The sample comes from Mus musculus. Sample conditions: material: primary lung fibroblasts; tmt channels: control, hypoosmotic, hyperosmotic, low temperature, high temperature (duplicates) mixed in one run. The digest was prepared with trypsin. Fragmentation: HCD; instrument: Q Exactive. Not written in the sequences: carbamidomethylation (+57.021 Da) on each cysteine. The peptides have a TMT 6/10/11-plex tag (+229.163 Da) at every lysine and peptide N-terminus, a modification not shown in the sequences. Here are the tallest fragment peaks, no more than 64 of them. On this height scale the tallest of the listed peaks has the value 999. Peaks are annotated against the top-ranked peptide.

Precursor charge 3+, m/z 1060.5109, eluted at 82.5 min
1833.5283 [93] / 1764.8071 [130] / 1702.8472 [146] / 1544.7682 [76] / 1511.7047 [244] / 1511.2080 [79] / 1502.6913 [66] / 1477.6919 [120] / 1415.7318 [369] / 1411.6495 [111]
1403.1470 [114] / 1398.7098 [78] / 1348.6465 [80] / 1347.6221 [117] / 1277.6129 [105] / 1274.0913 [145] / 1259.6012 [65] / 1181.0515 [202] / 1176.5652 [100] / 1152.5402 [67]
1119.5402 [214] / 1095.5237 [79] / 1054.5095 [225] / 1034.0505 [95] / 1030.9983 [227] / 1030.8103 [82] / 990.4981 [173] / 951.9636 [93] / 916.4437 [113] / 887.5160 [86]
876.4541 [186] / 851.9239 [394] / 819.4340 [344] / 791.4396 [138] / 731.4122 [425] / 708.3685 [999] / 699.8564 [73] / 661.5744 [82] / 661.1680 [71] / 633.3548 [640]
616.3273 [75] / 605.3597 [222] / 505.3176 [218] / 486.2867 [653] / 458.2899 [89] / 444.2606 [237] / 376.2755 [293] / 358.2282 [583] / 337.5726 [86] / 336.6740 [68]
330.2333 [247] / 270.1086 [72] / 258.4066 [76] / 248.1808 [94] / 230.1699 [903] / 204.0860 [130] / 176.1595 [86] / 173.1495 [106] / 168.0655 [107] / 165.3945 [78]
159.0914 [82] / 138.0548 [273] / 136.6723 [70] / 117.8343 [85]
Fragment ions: 376.2755 [y1 +K], 505.3176 [y2 +E], 731.4122 [y4 +PE], 887.5160 [y5 +R], 444.2606 [y5^2], 616.3273 [y8^2 +QSE], 1415.7318 [y10 +PS], 708.3685 [y10^2], 1544.7682 [y11 +E], 1702.8472 [y13 +GT], 851.9239 [y13^2], 916.4437 [y14^2 +E], 951.9636 [y15^2 +A], 1030.9983 [y17^2 +GT], 1095.5237 [y18^2 +E], 1152.5402 [y19^2 +N], 1181.0515 [y20^2 +G], 1274.0913 [y21^2 +W], 1347.6221 [y22^2 +F], 1411.6495 [y23^2 +Q], 358.2282 [b1 +Q], 486.2867 [b2 +Q], 633.3548 [b3 +F], 819.4340 [b4 +W], 876.4541 [b5 +G], 990.4981 [b6 +N], 1119.5402 [b7 +E], 1176.5652 [b8 +G], 1277.6129 [b9 +T], 1348.6465 [b10 +A], 1477.6919 [b11 +E], 1764.8071 [b14 +GTE], 1398.7098 [y10-NH3], 699.8564 [y10-NH3^2], 1403.1470 [y23-NH3^2], 1259.6012 [b9-H2O], 330.2333 [a1], 458.2899 [a2], 605.3597 [a3], 791.4396 [a4], 1054.5095 [precursor-H2O^3], 159.0914 [imm W], 230.1699 [tag ion]
Candidate: QQFWGNEGTAEGTEPSQSERPEEK
Conf.: 99%
Other candidates: -
Modified residues: only the fixed ones; Calculated monoisotopic mass: 3178.5209 Da; Error: -3.2 ppm; Cleavages seen: 18 of 23; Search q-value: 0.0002; Neutral mass: 3178.511 Da